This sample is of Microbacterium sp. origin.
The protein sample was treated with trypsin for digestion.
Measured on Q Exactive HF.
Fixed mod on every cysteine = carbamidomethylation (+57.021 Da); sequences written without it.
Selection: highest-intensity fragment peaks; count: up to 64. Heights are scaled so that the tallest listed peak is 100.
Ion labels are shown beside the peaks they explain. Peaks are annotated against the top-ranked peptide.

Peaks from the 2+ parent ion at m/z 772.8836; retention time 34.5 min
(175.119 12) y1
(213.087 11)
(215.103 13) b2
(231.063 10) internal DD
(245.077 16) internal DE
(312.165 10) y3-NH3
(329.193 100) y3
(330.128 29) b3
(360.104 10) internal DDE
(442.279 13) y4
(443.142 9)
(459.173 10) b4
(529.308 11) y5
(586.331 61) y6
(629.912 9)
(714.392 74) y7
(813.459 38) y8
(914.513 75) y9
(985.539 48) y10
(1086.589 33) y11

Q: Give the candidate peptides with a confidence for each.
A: {"VDDETATVQGSLPGR": "near certain, 99%"}